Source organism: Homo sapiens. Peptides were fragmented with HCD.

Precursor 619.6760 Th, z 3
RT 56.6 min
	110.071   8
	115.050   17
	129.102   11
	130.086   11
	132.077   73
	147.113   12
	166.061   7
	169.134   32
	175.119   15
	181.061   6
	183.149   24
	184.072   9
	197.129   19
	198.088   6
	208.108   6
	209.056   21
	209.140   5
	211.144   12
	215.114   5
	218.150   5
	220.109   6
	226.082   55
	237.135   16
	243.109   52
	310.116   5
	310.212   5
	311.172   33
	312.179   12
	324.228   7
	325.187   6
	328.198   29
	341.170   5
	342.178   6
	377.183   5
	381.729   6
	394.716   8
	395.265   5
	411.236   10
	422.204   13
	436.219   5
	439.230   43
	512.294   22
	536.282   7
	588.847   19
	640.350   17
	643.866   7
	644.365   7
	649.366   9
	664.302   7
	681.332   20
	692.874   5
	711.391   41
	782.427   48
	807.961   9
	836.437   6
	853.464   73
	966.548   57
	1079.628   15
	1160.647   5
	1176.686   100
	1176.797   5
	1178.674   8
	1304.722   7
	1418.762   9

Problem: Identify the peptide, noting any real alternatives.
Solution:
1) NQPVNQPILAAAQSLHR	very strong

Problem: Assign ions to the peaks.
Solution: 110.07: imm H | 169.13: internal-PV-CO | 175.12: y1 | 183.15: internal-PI-CO | 197.13: internal-PV | 211.14: internal-PI | 215.11: a2 | 226.08: b2-NH3 | 243.11: b2 | 311.17: internal-PVN | 312.18: y2 | 324.23: internal-PIL | 325.19: internal-QPV | 342.18: internal-VNQ | 395.27: internal-PILA | 411.24: a4 | 422.20: b4-NH3 | 439.23: b4 | 512.29: y4 | 536.28: internal-PVNQP | 588.85: y11²⁺ | 640.35: y5 | 643.87: y12-H2O²⁺ | 644.37: y12-NH3²⁺ | 649.37: internal-PVNQPI | 664.30: b6-NH3 | 681.33: b6 | 711.39: y6 | 782.43: y7 | 807.96: y15²⁺ | 836.44: y8-NH3 | 853.46: y8 | 966.55: y9 | 1079.63: y10 | 1176.69: y11

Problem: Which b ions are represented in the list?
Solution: b2, b4 and b6.

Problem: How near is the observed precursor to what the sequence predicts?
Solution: The calculated value is m/z 619.6745, and the resulting error is +2.4 ppm.

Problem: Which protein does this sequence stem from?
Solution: Vinculin (VCL, P18206), residues 959 to 975.